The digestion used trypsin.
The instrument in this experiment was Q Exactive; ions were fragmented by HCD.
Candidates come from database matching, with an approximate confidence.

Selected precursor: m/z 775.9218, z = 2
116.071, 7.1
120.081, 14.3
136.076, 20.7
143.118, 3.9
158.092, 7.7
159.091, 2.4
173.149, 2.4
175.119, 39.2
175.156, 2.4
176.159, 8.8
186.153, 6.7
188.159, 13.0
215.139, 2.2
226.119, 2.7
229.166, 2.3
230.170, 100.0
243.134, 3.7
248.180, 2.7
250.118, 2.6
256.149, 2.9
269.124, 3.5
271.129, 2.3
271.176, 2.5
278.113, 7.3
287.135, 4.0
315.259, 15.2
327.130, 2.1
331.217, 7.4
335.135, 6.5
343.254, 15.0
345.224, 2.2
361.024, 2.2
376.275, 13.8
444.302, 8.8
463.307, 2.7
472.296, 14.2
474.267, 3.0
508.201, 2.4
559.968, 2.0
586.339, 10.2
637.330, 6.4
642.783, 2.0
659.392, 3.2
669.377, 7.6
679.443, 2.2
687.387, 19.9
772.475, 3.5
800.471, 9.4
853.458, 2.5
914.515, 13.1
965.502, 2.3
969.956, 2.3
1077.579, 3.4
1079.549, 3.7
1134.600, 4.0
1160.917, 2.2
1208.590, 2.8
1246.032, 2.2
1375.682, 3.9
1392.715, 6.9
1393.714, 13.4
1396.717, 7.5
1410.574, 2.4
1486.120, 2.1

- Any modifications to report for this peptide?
  Yes. To be listed: a TMT 6/10/11-plex tag on the N-terminus.

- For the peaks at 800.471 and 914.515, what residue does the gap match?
  The difference is 114.044, which corresponds to asparagine (N), residue mass 114.043.

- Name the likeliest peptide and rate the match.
  (tmt)-LENTLNYGLER
Estimated probability: 99%

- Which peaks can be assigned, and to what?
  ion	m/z
intact tag	230.170
y1	175.119
Y immonium	136.076
b4	687.387
a1	315.259
b1	343.254
b2	472.296
b6	914.515
b3	586.339
b5	800.471
a2	444.302
y1-NH3	158.092
b4-H2O	669.377
internal-NY	278.113
internal-NYG	335.135
y5	637.330
y2-NH3	287.135
b8	1134.600
y9	1079.549
internal-LE	243.134
a5	772.475
b7	1077.579
a4	659.392
y4	474.267
y10	1208.590
internal-NY-CO	250.118
y8	965.502
internal-TL	215.139

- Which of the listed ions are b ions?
  b1, b2, b3, b4, b5, b6, b7 and b8.